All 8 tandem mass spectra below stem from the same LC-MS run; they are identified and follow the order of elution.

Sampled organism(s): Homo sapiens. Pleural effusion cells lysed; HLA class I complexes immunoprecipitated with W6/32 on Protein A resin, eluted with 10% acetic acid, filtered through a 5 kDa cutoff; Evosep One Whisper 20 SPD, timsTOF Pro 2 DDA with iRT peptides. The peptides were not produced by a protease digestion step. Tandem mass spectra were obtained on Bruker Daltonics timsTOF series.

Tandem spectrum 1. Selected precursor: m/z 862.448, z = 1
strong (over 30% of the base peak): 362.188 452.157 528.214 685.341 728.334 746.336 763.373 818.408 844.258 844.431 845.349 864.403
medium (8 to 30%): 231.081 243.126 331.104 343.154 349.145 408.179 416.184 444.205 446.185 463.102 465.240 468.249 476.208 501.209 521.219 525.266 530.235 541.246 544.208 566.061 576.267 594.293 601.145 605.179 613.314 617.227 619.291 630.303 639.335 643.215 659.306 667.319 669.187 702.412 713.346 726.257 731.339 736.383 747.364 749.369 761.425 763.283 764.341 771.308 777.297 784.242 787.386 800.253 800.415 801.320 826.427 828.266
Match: VPASSTSTL
Confidence: 90%
Also possible: -
Cleavages seen: 3 of 8
Organism: Homo sapiens
Precursor neutral mass: 861.441 Da
Peak annotations:
763.373  y8+
630.303  b7+
731.339  b8+
525.266  b6-H2O+
713.346  b8-H2O+
844.431  precursor-H2O+

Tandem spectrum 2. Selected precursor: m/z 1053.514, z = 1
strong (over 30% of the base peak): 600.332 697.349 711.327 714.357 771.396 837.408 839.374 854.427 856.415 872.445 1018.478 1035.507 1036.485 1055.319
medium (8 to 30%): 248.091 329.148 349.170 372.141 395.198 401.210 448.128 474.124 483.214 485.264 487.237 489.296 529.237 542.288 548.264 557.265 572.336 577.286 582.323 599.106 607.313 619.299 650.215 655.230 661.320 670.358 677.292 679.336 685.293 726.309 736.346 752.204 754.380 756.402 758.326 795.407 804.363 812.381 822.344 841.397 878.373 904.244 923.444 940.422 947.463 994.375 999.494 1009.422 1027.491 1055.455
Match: LTQSGINGTY
Confidence: 99%
Also possible: -
Cleavages seen: 8 of 9
Organism: Homo sapiens
Precursor neutral mass: 1052.507 Da
Peak annotations:
711.327  y7+
839.374  y8+
940.422  y9+
487.237  b5+
600.332  b6+
714.357  b7+
771.396  b8+
872.445  b9+
822.344  y8-NH3+
582.323  b6-H2O+
697.349  b7-NH3+
754.380  b8-NH3+
854.427  b9-H2O+
572.336  a6+
1035.507  precursor-H2O+
1036.485  precursor-NH3+

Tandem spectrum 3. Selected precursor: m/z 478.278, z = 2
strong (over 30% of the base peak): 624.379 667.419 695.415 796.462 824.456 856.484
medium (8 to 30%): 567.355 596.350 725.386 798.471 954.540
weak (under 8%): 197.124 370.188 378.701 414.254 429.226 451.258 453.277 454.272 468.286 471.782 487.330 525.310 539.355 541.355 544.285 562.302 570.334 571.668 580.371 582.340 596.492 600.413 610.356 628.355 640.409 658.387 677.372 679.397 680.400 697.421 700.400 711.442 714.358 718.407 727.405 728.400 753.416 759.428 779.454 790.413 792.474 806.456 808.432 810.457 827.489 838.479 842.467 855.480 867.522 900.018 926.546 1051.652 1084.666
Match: VPRTIGAEL
Confidence: 95%
Also possible: VPRTLQEL (prob. 5%)
Different peptides fit this precursor.
Cleavages seen: 7 of 8
Organism: Homo sapiens
Precursor neutral mass: 954.541 Da
Peak annotations (first sequence):
759.428  y7+
856.484  y8+
197.124  b2+
454.272  b4+
567.355  b5+
624.379  b6+
695.415  b7+
824.456  b8+
838.479  y8-H2O+
806.456  b8-H2O+
539.355  a5+
667.419  a7+
796.462  a8+
468.286  int. PRTI
525.310  int. PRTIG
596.350  int. PRTIGA

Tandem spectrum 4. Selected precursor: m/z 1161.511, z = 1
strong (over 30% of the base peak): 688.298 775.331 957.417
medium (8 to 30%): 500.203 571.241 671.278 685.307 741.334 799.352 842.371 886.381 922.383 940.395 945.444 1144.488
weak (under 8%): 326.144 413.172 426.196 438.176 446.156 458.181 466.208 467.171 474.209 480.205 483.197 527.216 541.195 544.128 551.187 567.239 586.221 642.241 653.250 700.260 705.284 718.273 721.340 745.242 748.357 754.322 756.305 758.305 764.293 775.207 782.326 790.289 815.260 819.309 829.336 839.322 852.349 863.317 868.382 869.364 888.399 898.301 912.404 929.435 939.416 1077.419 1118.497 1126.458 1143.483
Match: SEGISPNNSAW
Confidence: 99%
Also possible: -
Cleavages seen: 8 of 10
Organism: Homo sapiens
Precursor neutral mass: 1160.504 Da
Peak annotations:
688.298  y6+
775.331  y7+
888.399  y8+
945.444  y9+
474.209  b5+
685.307  b7+
799.352  b8+
886.381  b9+
957.417  b10+
671.278  y6-NH3+
758.305  y7-NH3+
782.326  b8-NH3+
868.382  b9-H2O+
869.364  b9-NH3+
939.416  b10-H2O+
940.395  b10-NH3+
929.435  a10+
1143.483  precursor-H2O+
1144.488  precursor-NH3+
326.144  int. PNN
413.172  int. SPNN

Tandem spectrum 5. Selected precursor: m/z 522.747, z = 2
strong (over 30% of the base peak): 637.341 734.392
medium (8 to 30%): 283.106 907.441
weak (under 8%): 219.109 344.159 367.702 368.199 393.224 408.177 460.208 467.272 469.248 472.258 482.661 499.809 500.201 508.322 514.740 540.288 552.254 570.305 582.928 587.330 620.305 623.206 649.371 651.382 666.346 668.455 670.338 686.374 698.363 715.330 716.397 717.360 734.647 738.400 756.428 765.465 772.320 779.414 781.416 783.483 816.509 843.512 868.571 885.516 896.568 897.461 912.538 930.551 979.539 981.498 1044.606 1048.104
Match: M[Oxidation]YPPAFRF
Confidence: 99%
Also possible: -
Cleavages seen: 5 of 7
Organism: Homo sapiens
Precursor neutral mass: 1043.479 Da
Peak annotations:
469.248  y3+
540.288  y4+
637.341  y5+
734.392  y6+
367.702  y6++
897.461  y7+
620.305  y5-NH3+
717.360  y6-NH3+
344.159  b3-CH4SO+
283.106  a2+
219.109  int. AF
472.258  int. PAFR

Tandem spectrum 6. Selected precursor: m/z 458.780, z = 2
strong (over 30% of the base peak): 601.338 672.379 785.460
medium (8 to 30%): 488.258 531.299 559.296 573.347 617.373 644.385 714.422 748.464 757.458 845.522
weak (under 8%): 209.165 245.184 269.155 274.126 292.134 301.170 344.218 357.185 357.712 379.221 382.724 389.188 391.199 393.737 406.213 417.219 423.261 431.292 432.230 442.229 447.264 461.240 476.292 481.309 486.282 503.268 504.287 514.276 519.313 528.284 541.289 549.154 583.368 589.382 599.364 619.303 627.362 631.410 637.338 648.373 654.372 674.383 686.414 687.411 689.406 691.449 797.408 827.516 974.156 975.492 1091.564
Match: APGPHVLLL
Confidence: 99%
Also possible: -
Cleavages seen: 6 of 8
Precursor neutral mass: 915.545 Da
Peak annotations:
245.184  y2+
691.449  y6+
748.464  y7+
845.522  y8+
423.261  y8++
559.296  b6+
672.379  b7+
785.460  b8+
541.289  b6-H2O+
654.372  b7-H2O+
531.299  a6+
644.385  a7+
757.458  a8+
292.134  int. GPH
389.188  int. PGPH
447.264  int. PHVL
488.258  int. PGPHV
601.338  int. PGPHVL

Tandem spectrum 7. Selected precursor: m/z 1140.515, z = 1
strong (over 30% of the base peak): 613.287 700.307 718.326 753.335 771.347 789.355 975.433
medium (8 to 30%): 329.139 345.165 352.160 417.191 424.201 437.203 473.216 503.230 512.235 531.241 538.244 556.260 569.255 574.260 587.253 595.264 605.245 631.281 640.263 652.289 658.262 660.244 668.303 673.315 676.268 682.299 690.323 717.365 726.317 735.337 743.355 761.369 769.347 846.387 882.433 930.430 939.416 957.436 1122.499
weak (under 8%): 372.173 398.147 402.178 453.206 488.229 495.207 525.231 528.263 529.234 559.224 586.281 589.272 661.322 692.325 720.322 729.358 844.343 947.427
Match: EEITTGSAWF
Confidence: 99%
Also possible: -
Cleavages seen: 8 of 9
Organism: Homo sapiens
Precursor neutral mass: 1139.508 Da
Peak annotations:
352.160  y2+
668.303  y6+
769.347  y7+
882.433  y8+
372.173  b3+
473.216  b4+
574.260  b5+
631.281  b6+
718.326  b7+
789.355  b8+
975.433  b9+
556.260  b5-H2O+
613.287  b6-H2O+
700.307  b7-H2O+
771.347  b8-H2O+
957.436  b9-H2O+
690.323  a7+
761.369  a8+
947.427  a9+
1122.499  precursor-H2O+
402.178  int. GSAW

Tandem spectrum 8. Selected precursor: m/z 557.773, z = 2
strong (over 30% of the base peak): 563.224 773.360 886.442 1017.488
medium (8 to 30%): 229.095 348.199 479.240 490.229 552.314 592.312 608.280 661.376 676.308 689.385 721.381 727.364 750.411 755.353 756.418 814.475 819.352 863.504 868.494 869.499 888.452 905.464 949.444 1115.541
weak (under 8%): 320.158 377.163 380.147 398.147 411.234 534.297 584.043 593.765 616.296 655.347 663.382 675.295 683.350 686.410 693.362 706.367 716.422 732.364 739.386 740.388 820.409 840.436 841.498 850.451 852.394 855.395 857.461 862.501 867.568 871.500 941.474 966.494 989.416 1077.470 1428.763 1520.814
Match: PMLPIHMEF
Confidence: 99%
Also possible: -
Cleavages seen: 8 of 8
Organism: Homo sapiens
Precursor neutral mass: 1113.531 Da
Peak annotations:
563.224  y4+
676.308  y5+
773.360  y6+
886.442  y7+
1017.488  y8+
229.095  b2+
552.314  b5+
689.385  b6+
820.409  b7+
949.444  b8+
755.353  y6-H2O+
534.297  b5-H2O+
661.376  a6+
348.199  int. PIH
398.147  int. HME
479.240  int. PIHM
608.280  int. PIHME